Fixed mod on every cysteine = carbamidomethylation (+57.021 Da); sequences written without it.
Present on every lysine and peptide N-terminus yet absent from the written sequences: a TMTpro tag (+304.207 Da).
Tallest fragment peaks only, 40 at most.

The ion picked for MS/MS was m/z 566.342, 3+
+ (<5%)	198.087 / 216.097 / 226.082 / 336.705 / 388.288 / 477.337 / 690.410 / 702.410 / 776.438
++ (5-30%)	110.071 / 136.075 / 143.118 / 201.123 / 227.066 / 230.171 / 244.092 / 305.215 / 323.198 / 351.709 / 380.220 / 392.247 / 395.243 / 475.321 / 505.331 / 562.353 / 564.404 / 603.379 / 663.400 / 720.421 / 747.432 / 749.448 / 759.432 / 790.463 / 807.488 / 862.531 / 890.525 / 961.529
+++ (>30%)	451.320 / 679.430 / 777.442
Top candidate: SIGTGGIQDLK - very strong, 99%
Chemical formula: C62[13C]14H131N15[15N]4O23; Intensity explained: 75%; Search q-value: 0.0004; Protein: Exocyst complex component 5 (EXOC5, O00471); Residues: 378-388; Taxon: Homo sapiens; Observed mass: 1696.004 Da; Stretches of unproven order: none
Ion assignments: int. GTG-H2O (198.09), int. GTG (216.10), int. QD (244.09), intact tag (305.22), b1 (392.25), y4-H2O 2+ (395.24), y1 (451.32), a2 (477.34), b2 (505.33), b3 (562.35), y2 (564.40), b4 (663.40), y3 (679.43), b5-H2O (702.41), b5 (720.42), a6 (749.45), b6-H2O (759.43), b6 (777.44), y4-NH3 (790.46), y4 (807.49), a7 (862.53), b7 (890.53)

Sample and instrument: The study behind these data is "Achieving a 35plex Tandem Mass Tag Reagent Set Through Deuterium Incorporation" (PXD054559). Species: Homo sapiens. Sample conditions: material: cells. The enzyme used for digestion was trypsin. How were the ions fragmented? By HCD.